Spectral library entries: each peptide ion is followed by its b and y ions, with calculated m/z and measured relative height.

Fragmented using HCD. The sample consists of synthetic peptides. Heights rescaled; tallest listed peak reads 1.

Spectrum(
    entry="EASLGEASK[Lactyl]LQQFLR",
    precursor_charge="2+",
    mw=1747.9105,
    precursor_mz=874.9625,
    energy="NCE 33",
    mass_to_charge=[175.119,201.087,288.119,288.203,401.203,435.271,458.225,546.314,563.330,587.267,658.304,691.389,731.407,745.336,804.473,1004.589,1058.536,1091.621,1162.658,1186.595,1291.700,1314.654,1348.722,1461.806,1548.838],
    rel=[0.223,0.144,0.217,0.124,0.035,0.193,0.055,0.030,0.226,0.032,0.010,0.416,0.014,0.007,0.493,0.301,0.010,0.765,0.736,0.009,0.286,0.019,1.000,0.111,0.074],
    assignment=["y1","b2","b3","y2","b4","y3","b5","y8²⁺","y4","b6","b7","y5","y12²⁺","b8","y6","y7","b10","y8","y9","b11","y10","b12","y11","y12","y13"]
)

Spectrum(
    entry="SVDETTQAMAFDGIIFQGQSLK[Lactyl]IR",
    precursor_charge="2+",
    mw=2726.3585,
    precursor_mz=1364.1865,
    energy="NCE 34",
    mass_to_charge=[175.119,187.108,288.203,302.135,431.177,488.319,532.225,601.403,633.273,688.435,761.331,816.494,832.368,873.515,963.409,1001.574,1034.446,1148.642,1261.726,1374.810,1431.832,1546.859,1693.927,1764.964,1896.005,1967.042],
    rel=[0.390,0.104,0.190,0.206,0.141,0.255,0.120,0.128,0.044,0.270,0.052,0.093,0.171,0.585,0.043,0.329,0.028,0.922,0.778,0.116,1.000,0.422,0.418,0.401,0.210,0.137],
    assignment=["y1","b2","y2","b3","b4","y3","b5","y4","b6","y5","b7","y6","b8","y7","b9","y8","b10","y9","y10","y11","y12","y13","y14","y15","y16","y17"]
)

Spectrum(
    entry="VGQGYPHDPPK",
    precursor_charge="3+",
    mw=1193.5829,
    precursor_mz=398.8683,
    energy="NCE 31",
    mass_to_charge=[147.113,157.097,171.113,244.166,285.156,297.156,341.218,345.682,370.180,427.214,427.693,455.725,456.245,476.220,505.241,519.754,524.746,548.265,593.304,602.293,690.357,853.420,910.442],
    rel=[0.237,0.170,0.019,0.781,0.030,0.014,1.000,0.080,0.003,0.021,0.001,0.031,0.047,0.005,0.002,0.013,0.003,0.091,0.026,0.006,0.216,0.007,0.100],
    assignment=["y1","b2","y3²⁺","y2","b3","y5²⁺","y3","y6²⁺","b7²⁺","y7²⁺","b8²⁺","y8²⁺","y4","b9²⁺","b5","y9²⁺","b10²⁺","y10²⁺","y5","b6","y6","y7","y8"]
)

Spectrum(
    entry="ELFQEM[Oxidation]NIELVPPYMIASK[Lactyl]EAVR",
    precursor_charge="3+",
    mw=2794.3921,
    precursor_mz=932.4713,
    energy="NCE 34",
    mass_to_charge=[175.119,243.134,274.187,345.224,668.850,717.376,761.415,832.452,945.536,1021.466,1076.577,1150.509,1239.640,1336.693,1433.746],
    rel=[0.336,0.047,0.064,0.065,0.103,1.000,0.131,0.477,0.263,0.119,0.206,0.082,0.154,0.266,0.557],
    assignment=["y1","b2","y2","y3","y11²⁺","y12²⁺","y6","y7","y8","b8","y9","b9","y10","y11","y12"]
)